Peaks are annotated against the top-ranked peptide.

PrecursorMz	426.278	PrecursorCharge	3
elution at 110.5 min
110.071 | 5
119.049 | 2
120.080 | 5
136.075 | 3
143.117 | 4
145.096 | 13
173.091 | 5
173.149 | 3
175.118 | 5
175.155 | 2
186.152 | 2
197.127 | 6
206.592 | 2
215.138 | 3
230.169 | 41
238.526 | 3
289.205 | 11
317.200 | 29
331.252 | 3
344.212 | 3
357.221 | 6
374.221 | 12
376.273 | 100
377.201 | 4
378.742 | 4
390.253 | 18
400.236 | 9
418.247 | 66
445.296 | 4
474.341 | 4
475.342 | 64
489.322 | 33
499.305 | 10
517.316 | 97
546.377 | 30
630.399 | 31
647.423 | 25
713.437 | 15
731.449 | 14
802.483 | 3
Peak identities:
376.273 y1
475.342 y2
546.377 y3
647.423 y4
317.200 b1
418.247 b2
517.316 b3
630.399 b4
731.449 b5
802.483 b6
400.236 b2-H2O
499.305 b3-H2O
713.437 b5-H2O
289.205 a1
390.253 a2
489.322 a3
145.096 internal TA-CO
173.091 internal TA
197.127 internal IT-H2O
215.138 internal IT
230.169 cleaved tag
Peptide matches:
  [+229.1629]-STVITAVK[+229.1629] (99%)
PTMs: a TMT 6/10/11-plex tag on the N-terminus and a TMT 6/10/11-plex tag on K8
Elemental formula: C52[13C]8H107N11[15N]2O16
Matched intensity: 89%
Observed mass: 1275.812 Da

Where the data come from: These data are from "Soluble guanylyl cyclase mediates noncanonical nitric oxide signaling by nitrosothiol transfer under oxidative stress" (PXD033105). Species in the dataset: Mus musculus and Rattus norvegicus. Digestion: trypsin. The mass spectrometer used for acquisition was Q Exactive HF.